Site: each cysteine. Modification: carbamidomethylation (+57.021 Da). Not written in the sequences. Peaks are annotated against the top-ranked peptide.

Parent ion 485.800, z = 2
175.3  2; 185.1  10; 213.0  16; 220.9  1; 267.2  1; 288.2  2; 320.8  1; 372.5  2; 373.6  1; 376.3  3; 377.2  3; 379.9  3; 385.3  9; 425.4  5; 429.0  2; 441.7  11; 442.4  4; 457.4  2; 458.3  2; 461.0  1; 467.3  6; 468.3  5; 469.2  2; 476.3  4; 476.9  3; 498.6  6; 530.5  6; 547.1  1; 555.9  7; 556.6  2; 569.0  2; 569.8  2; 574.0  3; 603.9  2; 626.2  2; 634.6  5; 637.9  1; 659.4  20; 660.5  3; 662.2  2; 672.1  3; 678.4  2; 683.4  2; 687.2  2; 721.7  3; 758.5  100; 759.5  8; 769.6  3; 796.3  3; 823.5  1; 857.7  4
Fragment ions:
mz,ion
185.1,a2
213.0,b2
379.9,y6^2+
476.9,precursor-18^2+
530.5,y4
659.4,y5
660.5,y5 iso1
683.4,b6
758.5,y6
759.5,y6 iso1
857.7,y7
Putative peptide: IVVEEILR (secure, 99%)
PTMs: none
Formula: C44H79N11O13
Monoisotopic mass: 969.5859 Da
Intensity explained: 58%
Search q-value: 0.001
Source protein: GDSL esterase/lipase WDL1 (WDL1, Q7XXR3)
Taxon: Oryza sativa
Precursor neutral mass: 969.585 Da
Order not fixed by the main ion series: E5-I6, L7-R8

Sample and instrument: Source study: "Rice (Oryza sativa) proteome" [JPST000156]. The sample derives from Oryza sativa. Experimental condition: material: undifferentiated cultured cells; extract: tryptic digest. The protease used was trypsin. Analysis was carried out on LTQ Orbitrap. Expect fragment mass errors of up to 0.5 m/z.